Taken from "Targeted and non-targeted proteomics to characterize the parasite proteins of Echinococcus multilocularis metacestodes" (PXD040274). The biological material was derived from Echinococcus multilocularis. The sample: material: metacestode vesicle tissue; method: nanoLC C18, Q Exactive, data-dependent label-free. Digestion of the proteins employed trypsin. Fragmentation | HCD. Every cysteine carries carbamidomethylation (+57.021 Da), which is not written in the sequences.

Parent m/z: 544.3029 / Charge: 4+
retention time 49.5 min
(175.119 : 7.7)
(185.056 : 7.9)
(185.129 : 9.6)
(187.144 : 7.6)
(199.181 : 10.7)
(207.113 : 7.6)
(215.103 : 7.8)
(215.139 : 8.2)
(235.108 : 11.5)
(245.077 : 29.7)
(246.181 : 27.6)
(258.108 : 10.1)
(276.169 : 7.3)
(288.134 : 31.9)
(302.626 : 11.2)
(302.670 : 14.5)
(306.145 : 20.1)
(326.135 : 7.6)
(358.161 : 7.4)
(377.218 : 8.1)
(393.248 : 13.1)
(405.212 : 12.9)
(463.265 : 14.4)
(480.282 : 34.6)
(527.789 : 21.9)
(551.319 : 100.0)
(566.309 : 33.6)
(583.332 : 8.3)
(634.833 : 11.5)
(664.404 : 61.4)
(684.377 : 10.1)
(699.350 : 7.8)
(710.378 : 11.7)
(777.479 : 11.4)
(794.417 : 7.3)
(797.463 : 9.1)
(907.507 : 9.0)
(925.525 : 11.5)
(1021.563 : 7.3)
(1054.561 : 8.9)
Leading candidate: FKGHLTLQEVDELIASFVK
Conf.: 99%
Modified residues: none
Explained intensity: 87%
Neutral mass: 2173.182 Da
Fragment assignments: y2 at 246.181 | y3 at 393.248 | y4 at 480.282 | y5 at 551.319 | y6 at 664.404 | y7 at 777.479 | y9 at 1021.563 | b2 at 276.169 | b5 at 583.332 | b6 at 684.377 | b7 at 797.463 | b8 at 925.525 | b8(2+) at 463.265 | b9 at 1054.561 | b9(2+) at 527.789 | b11(2+) at 634.833 | b12(2+) at 699.350 | b5-NH3 at 566.309 | b8-H2O at 907.507 | internal IA at 185.129 | internal LT-CO at 187.144 | internal SF-CO at 207.113 | internal VD at 215.103 | internal LT at 215.139 | internal SF at 235.108 | internal DE at 245.077 | internal QE at 258.108 | internal ASF-H2O at 288.134 | internal ASF at 306.145 | internal DEL at 358.161 | internal ASFV at 405.212